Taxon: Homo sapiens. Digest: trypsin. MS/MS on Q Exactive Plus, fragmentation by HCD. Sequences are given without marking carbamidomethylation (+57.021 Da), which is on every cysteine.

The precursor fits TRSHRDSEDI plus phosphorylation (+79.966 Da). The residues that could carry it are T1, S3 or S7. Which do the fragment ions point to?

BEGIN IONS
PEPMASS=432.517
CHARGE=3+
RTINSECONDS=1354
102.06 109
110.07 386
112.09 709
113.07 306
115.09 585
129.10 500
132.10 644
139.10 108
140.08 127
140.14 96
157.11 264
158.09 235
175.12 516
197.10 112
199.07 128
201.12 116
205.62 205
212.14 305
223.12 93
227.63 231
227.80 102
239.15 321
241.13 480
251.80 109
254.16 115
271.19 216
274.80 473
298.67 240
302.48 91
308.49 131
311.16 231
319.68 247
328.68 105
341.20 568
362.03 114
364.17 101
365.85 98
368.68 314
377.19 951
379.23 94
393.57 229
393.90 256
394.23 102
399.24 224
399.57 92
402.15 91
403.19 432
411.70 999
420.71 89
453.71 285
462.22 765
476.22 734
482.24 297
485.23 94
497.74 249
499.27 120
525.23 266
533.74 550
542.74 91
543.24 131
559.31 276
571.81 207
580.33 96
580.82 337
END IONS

S7 bears the modification, and the peptide is TRSHRDS(+79.97)EDI. S7 fits b5 2+ at 319.68, b6 2+ at 377.19 and b4 at 482.24; the alternative, S3, fails to. ion(s): b5 2+ at 319.68, b6 2+ at 377.19 and b4 at 482.24 | fits: S7 | does not fit: T1.

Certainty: very strong
Labelled peaks:
132.10 y1
482.24 b4
319.68 b5 2+
377.19 b6 2+
241.13 b2-NH3
311.16 b5-NH3 2+
368.68 b6-NH3 2+
411.70 b7-H3PO4 2+
476.22 b8-H3PO4 2+
533.74 b9-H3PO4 2+
102.06 immonium E
110.07 immonium H
112.09 immonium R-NH3